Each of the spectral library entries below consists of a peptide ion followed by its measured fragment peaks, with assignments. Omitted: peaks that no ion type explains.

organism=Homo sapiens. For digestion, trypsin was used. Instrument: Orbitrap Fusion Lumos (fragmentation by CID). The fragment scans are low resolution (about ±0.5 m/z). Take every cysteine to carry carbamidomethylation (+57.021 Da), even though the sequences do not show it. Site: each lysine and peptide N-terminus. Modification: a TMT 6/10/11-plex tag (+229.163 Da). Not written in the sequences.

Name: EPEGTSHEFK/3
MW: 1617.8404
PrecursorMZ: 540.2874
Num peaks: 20
359.2 13 b1
376.3 28 y1
395.3 33 y4^2+
438.8 11 y5^2+
475.3 39 b7-H2O^2+
484.3 42 b7^2+
517.7 28 y7^2+
523.4 100 y2
524.4 13 y2 M+1
534.4 62 p-H2O^3+
548.9 32 b8^2+
585.3 19 b3
630.9 21 y9^2+
634.5 6 y3-H2O
652.4 73 y3
653.3 7 y3 M+1
743.4 16 b5
789.5 5 y4
812.5 18 b6-H2O
830.5 50 b6
Conf.: almost certain

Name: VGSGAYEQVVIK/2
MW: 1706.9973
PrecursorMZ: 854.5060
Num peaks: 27
301.3 9 a1
329.3 19 b1
376.3 74 y1
386.3 9 b2
473.3 13 b3
489.4 68 y2
530.3 15 b4
573.3 14 a5
588.5 57 y3
601.4 34 b5
687.6 31 y4
764.5 38 b6
798.6 9 y5-NH3
815.7 44 y5
845.8 61 p-H2O^2+
893.5 50 b7
944.7 27 y6
1021.6 65 b8
1092.7 10 a9
1107.7 37 y7
1120.7 73 b9
1178.8 12 y8
1219.7 100 b10
1235.8 25 y9
1322.8 13 y10
1332.8 91 b11
1379.9 69 y11
Conf.: almost certain

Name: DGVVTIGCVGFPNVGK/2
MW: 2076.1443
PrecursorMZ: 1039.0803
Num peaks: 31
345.2 9 b1
402.3 11 b2
433.4 17 y2
473.4 15 a3
501.4 27 b3
532.5 7 y3
600.5 33 b4
683.5 18 b5-H2O
701.5 34 b5
743.6 100 y5
786.6 7 a6
796.6 27 b6-H2O
814.6 36 b6
871.7 16 b7
890.6 15 y6
947.7 56 y7
1003.6 13 a8
1046.8 10 y8
1130.7 30 b9
1187.8 23 b10
1206.7 14 y9
1263.8 98 y10
1306.8 15 a11
1334.8 73 b11
1376.8 26 y11
1477.9 46 y12
1545.9 7 b13
1577.0 24 y13
1644.9 14 b14
1702.0 6 b15
1733.1 20 y15
Conf.: almost certain